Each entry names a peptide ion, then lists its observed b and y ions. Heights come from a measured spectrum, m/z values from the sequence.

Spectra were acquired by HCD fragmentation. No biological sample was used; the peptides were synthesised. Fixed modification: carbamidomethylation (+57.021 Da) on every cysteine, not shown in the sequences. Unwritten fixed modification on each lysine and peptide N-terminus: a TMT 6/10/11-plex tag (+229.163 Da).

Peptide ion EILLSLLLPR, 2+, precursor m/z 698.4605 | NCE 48
175.119 <0.410> [y1]
272.172 <0.550> [y2]
349.732 <0.020> [y6^2]
359.213 <1.000> [b1]
385.256 <0.120> [y3]
472.297 <0.700> [b2]
498.340 <0.090> [y4]
585.381 <0.850> [b3]
611.424 <0.060> [y5]
698.456 <0.730> [y6]
785.497 <0.770> [b5]
811.540 <0.080> [y7]
898.581 <0.170> [b6]
924.624 <0.080> [y8]
1011.665 <0.040> [b7]
1037.708 <0.100> [y9]

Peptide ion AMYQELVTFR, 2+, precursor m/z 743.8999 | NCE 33
175.119 <0.910> [y1]
301.207 <0.950> [b1]
322.187 <0.130> [y2]
423.235 <0.180> [y3]
432.248 <0.660> [b2]
522.303 <0.110> [y4]
595.311 <0.330> [b3]
635.388 <0.480> [y5]
723.370 <0.400> [b4]
764.430 <0.150> [y6]
852.412 <1.000> [b5]
892.489 <0.180> [y7]
965.496 <0.520> [b6]
1055.552 <0.320> [y8]
1064.565 <0.370> [b7]
1165.612 <0.110> [b8]
1186.593 <0.290> [y9]
1312.681 <0.050> [b9]

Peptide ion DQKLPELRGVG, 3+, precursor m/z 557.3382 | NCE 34
175.108 <0.020> [y2]
232.129 <0.010> [y3]
345.197 <1.000> [b1]
388.230 <0.020> [y4]
415.760 <0.100> [b3^2]
472.302 <0.270> [b4^2]
473.256 <0.020> [b2]
501.314 <0.350> [y5]
585.350 <0.490> [b6^2]
599.379 <0.050> [y9^2]
630.357 <0.010> [y6]
641.892 <0.090> [b7^2]
663.409 <0.990> [y10^2]
727.410 <0.130> [y7]
840.494 <0.030> [y8]
1169.693 <0.030> [b6]

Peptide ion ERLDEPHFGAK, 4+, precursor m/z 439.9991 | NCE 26
258.161 <0.020> [b2^2]
326.205 <0.150> [y4^2]
369.531 <0.250> [b7^3]
372.216 <0.270> [b4^2]
376.276 <0.150> [y1]
394.734 <0.070> [y5^2]
418.554 <0.080> [b8^3]
436.737 <0.560> [b5^2]
437.561 <0.140> [b9^3]
443.261 <0.280> [y6^2]
447.313 <0.220> [y2]
461.240 <0.040> [b10^3]
485.264 <0.240> [b6^2]
504.334 <0.740> [y3]
507.782 <0.010> [y7^2]
553.793 <1.000> [b7^2]
565.296 <0.010> [y8^2]
651.403 <0.250> [y4]
743.425 <0.020> [b4]
872.468 <0.010> [b5]

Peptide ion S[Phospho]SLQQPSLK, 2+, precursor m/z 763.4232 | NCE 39
337.226 <0.010> [y4^2]
376.276 <0.430> [y1]
397.169 <0.100> [b1]
484.201 <0.020> [b2]
576.392 <0.120> [y3]
597.285 <0.050> [b3]
673.445 <1.000> [y4]
725.343 <0.070> [b4]
801.503 <0.070> [y5]
853.402 <0.060> [b5]
929.562 <0.070> [y6]
1042.646 <0.030> [y7]
1129.678 <0.030> [y8]

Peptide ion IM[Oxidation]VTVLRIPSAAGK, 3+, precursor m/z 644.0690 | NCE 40
343.254 <0.400> [b1]
376.276 <0.130> [y1]
380.232 <0.120> [y6^2]
433.297 <0.260> [y2]
436.774 <0.020> [y7^2]
490.290 <0.070> [b2]
504.334 <0.230> [y3]
514.824 <0.040> [y8^2]
529.833 <0.120> [b7^2]
571.366 <0.050> [y9^2]
575.371 <0.200> [y4]
589.358 <0.050> [b3]
620.901 <0.270> [y10^2]
662.403 <0.240> [y5]
671.424 <0.130> [y11^2]
690.406 <0.090> [b4]
720.959 <0.200> [y12^2]
759.456 <1.000> [y6]
789.474 <0.120> [b5]
794.476 <0.030> [y13^2]
872.540 <0.210> [y7]
902.558 <0.030> [b6]
1028.641 <0.020> [y8]
1141.725 <0.020> [y9]
1240.794 <0.010> [y10]
1341.842 <0.020> [y11]

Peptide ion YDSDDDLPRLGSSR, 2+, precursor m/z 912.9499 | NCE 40
175.119 <0.240> [y1]
262.151 <0.050> [y2]
349.183 <0.030> [y3]
386.725 <0.060> [y7^2]
393.234 <0.220> [b1]
406.204 <0.090> [y4]
443.267 <0.220> [y8^2]
500.780 <0.100> [y9^2]
508.260 <0.620> [b2]
519.289 <0.180> [y5]
558.294 <0.100> [y10^2]
595.292 <0.060> [b3]
653.809 <0.050> [b9^2]
659.323 <0.110> [y12^2]
710.319 <0.360> [b4]
772.442 <0.070> [y7]
782.378 <0.020> [b12^2]
825.346 <0.430> [b5]
825.894 <0.100> [b13^2]
885.526 <0.200> [y8]
940.373 <1.000> [b6]
1000.553 <0.090> [y9]
1053.457 <0.210> [b7]
1115.580 <0.050> [y10]
1150.510 <0.020> [b8]
1650.781 <0.040> [b13]

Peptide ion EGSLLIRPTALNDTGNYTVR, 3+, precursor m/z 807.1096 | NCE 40
175.119 <0.890> [y1]
274.187 <0.130> [y2]
359.213 <0.220> [b1]
375.235 <0.080> [y3]
416.234 <0.090> [b2]
499.813 <0.210> [b7^2]
503.266 <0.410> [b3]
538.298 <0.080> [y4]
598.864 <0.050> [b9^2]
616.350 <0.890> [b4]
634.382 <0.160> [b10^2]
652.341 <0.040> [y5]
690.924 <0.160> [b11^2]
709.363 <0.150> [y6]
729.434 <0.930> [b5]
747.946 <0.160> [b12^2]
789.405 <0.030> [y14^2]
805.459 <0.600> [b13^2]
810.410 <1.000> [y7]
842.518 <0.300> [b6]
845.947 <0.030> [y15^2]
855.983 <0.080> [b14^2]
884.494 <0.180> [b15^2]
902.489 <0.030> [y16^2]
925.437 <0.140> [y8]
941.515 <0.420> [b16^2]
959.031 <0.020> [y17^2]
998.620 <0.030> [b7]
1002.547 <0.040> [y18^2]
1023.047 <0.050> [b17^2]
1031.058 <0.140> [y19^2]
1039.480 <0.220> [y9]
1073.571 <0.030> [b18^2]
1123.105 <0.090> [b19^2]
1152.564 <0.150> [y10]
1196.720 <0.020> [b9]
1223.601 <0.120> [y11]
1324.649 <0.060> [y12]
1421.702 <0.420> [y13]